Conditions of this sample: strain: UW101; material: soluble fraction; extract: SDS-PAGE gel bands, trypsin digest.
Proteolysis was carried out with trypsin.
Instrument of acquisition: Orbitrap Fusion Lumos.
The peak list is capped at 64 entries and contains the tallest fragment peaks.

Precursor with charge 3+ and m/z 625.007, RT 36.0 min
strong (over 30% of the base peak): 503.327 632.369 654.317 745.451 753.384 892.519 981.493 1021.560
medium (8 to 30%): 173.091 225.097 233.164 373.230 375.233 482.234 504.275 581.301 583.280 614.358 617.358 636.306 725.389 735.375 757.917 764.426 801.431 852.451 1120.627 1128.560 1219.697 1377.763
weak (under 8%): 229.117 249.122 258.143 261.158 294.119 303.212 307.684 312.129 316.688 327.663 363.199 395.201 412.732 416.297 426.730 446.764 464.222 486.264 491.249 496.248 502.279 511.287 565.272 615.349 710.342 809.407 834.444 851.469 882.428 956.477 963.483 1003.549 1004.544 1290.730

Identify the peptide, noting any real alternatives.
TAVSHSAVVEFIESLRK, 99%

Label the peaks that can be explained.
  173.091 b2+
  225.097 internal SH
  229.117 internal VE
  233.164 internal FI-CO
  258.143 internal AVS
  261.158 internal FI
  294.119 internal SHS-H2O
  303.212 y2+
  307.684 y5-H2O++
  312.129 internal SHS
  316.688 y5++
  327.663 b7++
  373.230 y6++
  395.201 internal AVSH
  416.297 y3+
  426.730 b9++
  446.764 y7++
  486.264 internal ESLR
  491.249 b10++
  496.248 b5+
  502.279 y8-H2O++
  503.327 y4+
  511.287 y8++
  565.272 b6-H2O+
  583.280 b6+
  614.358 y5-H2O+
  632.369 y5+
  636.306 b7-H2O+
  654.317 b7+
  725.389 a8+
  735.375 b8-H2O+
  745.451 y6+
  753.384 b8+
  757.917 y13++
  801.431 y14++
  834.444 b9-H2O+
  852.451 b9+
  892.519 y7+
  963.483 b10-H2O+
  981.493 b10+
  1003.549 y8-H2O+
  1004.544 y8-NH3+
  1021.560 y8+
  1120.627 y9+
  1128.560 b11+
  1219.697 y10+
  1290.730 y11+
  1377.763 y12+

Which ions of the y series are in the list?
y2, y3, y4, y5, y6, y7, y8, y9, y10, y11, y12, y13 and y14.

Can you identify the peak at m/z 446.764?
That's y7++ at m/z 446.764, in other words the last 7 residues (FIESLRK), charge 2+.